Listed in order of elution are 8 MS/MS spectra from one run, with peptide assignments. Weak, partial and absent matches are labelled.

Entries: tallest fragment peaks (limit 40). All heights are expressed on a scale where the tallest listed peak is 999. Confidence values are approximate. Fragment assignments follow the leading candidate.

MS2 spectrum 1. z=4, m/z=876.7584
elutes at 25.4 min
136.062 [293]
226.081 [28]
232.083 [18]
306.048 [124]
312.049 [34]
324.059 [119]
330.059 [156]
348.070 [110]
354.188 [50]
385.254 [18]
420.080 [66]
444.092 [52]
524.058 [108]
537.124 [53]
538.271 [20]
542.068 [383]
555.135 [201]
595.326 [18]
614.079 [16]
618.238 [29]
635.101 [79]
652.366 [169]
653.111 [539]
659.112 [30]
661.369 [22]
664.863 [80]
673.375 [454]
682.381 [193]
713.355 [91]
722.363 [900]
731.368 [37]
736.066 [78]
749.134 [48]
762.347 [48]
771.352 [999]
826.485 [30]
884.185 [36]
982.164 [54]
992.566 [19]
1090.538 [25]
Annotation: nothing assigned
Sequence: unassigned
Neutral mass: 3503.004 Da

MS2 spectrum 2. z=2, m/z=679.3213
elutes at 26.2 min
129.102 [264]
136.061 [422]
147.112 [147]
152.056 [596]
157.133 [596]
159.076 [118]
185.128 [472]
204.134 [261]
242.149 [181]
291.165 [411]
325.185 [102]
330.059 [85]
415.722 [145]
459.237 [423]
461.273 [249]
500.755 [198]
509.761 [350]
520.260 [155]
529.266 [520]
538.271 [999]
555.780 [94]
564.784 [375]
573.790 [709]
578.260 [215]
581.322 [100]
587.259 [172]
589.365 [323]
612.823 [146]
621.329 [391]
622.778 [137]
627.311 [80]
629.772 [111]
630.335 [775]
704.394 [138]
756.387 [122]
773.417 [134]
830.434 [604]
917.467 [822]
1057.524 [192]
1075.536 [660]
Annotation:
129.102  y1-H2O
147.112  y1
157.133  a2
159.076  internal GT
185.128  b2
204.134  y2
242.149  b3
291.165  y3
325.185  b4-H2O
415.722  y9-H3PO4++
459.237  y10-H3PO4++
461.273  y5
509.761  y11-H3PO4++
538.271  y12-H3PO4++
573.790  y13-H3PO4++
587.259  y12++
589.365  y6
622.778  y13++
630.335  p-H3PO4++
704.394  y7
773.417  y8-H3PO4
830.434  y9-H3PO4
917.467  y10-H3PO4
1075.536  y12-H3PO4
Sequence: LAGTSGS[Phospho]DKGLSGK (0.99)
Bonds covered: 9 of 13
Neutral mass: 1356.628 Da

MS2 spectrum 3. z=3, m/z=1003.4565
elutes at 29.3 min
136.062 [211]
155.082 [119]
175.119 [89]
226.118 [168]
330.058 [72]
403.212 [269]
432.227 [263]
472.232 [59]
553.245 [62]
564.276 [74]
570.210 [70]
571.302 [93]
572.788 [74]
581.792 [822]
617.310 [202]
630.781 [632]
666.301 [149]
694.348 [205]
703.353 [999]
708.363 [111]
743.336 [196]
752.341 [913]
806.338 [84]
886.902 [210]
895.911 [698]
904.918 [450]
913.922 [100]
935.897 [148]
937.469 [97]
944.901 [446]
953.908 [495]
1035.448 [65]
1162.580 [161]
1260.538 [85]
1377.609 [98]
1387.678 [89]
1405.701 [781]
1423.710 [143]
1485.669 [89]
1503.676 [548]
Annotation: nothing assigned
Sequence: none found
Neutral mass: 3007.348 Da

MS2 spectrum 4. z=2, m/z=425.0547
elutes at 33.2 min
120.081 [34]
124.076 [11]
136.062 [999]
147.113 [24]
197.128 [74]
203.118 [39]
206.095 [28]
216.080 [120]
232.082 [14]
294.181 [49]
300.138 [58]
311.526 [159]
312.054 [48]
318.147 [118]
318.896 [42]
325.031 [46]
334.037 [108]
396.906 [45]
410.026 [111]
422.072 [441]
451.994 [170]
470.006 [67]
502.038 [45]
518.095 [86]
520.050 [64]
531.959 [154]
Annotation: nothing assigned
Sequence: unknown
Neutral mass: 848.095 Da

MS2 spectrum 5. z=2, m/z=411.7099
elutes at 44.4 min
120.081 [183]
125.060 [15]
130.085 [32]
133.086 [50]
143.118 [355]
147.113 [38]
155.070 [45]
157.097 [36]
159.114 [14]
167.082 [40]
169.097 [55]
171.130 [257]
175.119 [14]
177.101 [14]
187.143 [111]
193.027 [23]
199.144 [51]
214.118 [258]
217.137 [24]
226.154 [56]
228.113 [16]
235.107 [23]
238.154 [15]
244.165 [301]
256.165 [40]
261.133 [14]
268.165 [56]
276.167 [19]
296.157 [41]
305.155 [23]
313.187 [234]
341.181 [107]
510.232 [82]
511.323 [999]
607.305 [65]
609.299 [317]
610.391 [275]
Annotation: nothing assigned
Sequence: unidentified
Neutral mass: 821.405 Da

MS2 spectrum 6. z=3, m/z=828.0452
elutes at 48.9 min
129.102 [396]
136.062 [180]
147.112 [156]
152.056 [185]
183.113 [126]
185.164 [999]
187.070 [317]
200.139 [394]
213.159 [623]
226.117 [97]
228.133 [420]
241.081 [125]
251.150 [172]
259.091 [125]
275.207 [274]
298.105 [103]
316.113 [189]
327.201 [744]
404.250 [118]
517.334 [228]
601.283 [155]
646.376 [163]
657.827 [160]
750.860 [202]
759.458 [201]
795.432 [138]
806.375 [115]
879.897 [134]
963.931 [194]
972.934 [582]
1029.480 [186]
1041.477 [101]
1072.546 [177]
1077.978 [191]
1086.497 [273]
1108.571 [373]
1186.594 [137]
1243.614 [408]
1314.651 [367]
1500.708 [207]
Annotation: nothing assigned
Sequence: no confident match
Neutral mass: 2481.114 Da

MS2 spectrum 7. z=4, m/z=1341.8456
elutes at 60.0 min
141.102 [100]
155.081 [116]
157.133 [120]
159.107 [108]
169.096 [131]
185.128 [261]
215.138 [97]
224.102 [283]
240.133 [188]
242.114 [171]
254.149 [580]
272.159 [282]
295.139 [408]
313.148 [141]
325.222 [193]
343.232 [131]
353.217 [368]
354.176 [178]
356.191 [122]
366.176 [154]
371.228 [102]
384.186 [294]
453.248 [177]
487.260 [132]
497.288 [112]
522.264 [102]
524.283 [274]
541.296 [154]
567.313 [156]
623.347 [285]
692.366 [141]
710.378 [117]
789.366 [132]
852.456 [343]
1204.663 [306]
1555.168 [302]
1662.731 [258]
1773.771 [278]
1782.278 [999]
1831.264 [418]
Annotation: nothing assigned
Sequence: unassigned
Neutral mass: 5363.353 Da

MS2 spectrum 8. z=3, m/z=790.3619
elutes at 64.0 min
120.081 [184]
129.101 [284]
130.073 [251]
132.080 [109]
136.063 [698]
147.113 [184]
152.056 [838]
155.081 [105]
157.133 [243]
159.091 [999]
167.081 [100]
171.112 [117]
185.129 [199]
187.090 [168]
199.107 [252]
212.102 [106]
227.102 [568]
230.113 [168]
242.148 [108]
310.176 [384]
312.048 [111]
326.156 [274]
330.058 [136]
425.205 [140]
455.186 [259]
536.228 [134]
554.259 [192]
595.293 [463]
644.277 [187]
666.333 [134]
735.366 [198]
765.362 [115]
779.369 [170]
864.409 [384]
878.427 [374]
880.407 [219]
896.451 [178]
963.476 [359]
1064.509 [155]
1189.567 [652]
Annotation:
129.101  y1-H2O
147.113  y1
157.133  a2
159.091  imm. W
171.112  internal LG
185.129  b2
199.107  internal TP
212.102  internal PN
227.102  internal PE
242.148  b3
310.176  y2
425.205  y3
455.186  internal PNNE
536.228  y4-NH3
554.259  internal PNNEV
595.293  y10-H3PO4++
644.277  y10++
666.333  y5
735.366  y6-H3PO4
779.369  b8-H2O
864.409  y7-H3PO4
878.427  b9-H2O
896.451  b9
963.476  y8-H3PO4
1064.509  b10-H2O
1189.567  y10-H3PO4
Sequence: ALGTPNNEVWPEVES[Phospho]LQDYK (0.99)
Bonds covered: 8 of 19
Neutral mass: 2368.064 Da

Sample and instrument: The sample was obtained from Homo sapiens. Experimental condition: material: cancer cell line. Proteolysis was carried out with trypsin. Data acquired on Q Exactive Plus.